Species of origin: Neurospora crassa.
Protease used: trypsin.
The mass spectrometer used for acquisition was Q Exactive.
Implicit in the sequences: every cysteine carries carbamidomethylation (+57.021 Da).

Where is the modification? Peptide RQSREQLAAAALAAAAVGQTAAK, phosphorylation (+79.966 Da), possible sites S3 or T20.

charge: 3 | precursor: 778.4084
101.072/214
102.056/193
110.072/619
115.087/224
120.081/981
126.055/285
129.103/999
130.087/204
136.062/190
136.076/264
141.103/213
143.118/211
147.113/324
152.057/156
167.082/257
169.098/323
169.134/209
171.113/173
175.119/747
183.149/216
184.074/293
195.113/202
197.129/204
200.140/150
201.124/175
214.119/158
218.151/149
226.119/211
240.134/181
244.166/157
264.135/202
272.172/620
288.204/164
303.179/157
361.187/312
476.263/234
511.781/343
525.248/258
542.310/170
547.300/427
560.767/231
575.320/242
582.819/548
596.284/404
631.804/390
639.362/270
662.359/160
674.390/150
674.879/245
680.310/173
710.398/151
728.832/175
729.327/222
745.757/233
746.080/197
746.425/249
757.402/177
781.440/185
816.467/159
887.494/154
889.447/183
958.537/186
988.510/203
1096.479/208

The position is S3, as in RQS[Phospho]REQLAAAALAAAAVGQTAAK. Supporting ion data: b8++ at 525.248, b10++ at 596.284 and b11++ at 631.804. Fit: S3, not T20.

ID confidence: 99%
What each peak is: 129.103 (y1-H2O) | 582.819 (b11-H3PO4++) | 547.300 (b10-H3PO4++) | 596.284 (b10++) | 631.804 (b11++) | 511.781 (b9-H3PO4++) | 147.113 (y1) | 639.362 (b12-H3PO4++) | 525.248 (b8++) | 674.879 (b13-H3PO4++) | 575.320 (y6) | 476.263 (b8-H3PO4++) | 745.757 (precursor-H3PO4+++) | 560.767 (b9++) | 101.072 (Imm-Q) | 130.087 (y1-NH3) | 102.056 (Imm-E) | 958.537 (y11) | 781.440 (b16-H3PO4++) | 201.124 (y2-NH3) | 816.467 (y9) | 214.119 (internal AAA) | 887.494 (y10) | 710.398 (b14-H3PO4++) | 200.140 (y2-H2O) | 674.390 (y7) | 218.151 (y2)